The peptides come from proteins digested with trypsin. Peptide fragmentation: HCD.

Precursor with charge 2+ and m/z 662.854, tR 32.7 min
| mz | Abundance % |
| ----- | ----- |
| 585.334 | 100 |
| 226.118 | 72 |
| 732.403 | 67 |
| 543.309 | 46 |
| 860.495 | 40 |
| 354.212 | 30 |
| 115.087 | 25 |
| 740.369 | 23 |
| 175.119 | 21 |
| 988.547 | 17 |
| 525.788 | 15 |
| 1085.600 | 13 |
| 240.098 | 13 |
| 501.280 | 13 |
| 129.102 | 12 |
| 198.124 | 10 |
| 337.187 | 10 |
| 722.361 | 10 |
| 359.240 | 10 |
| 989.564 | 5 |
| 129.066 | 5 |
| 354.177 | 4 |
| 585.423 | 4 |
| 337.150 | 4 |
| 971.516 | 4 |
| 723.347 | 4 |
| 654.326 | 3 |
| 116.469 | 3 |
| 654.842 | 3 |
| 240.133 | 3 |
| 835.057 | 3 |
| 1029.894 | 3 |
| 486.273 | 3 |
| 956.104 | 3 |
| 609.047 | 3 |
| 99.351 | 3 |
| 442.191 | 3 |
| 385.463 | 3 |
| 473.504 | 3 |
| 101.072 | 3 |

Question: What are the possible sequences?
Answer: (pyro)-QQPQKFPEALR [very high]

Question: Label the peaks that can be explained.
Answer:
ion	m/z
imm Q	101.072
y1	175.119
int. QP-CO	198.124
int. QP	226.118
b2	240.098
b3	337.150
int. QPQ	354.177
int. PQK	354.212
y3	359.240
y8-NH3^2+	486.273
int. PQKF	501.280
y9^2+	543.309
y5	585.334
b6-H2O	722.361
b6-NH3	723.347
y6	732.403
b6	740.369
y7	860.495
y8	988.547
y9	1085.600

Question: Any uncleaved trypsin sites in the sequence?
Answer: Missed sites: 1, after K5.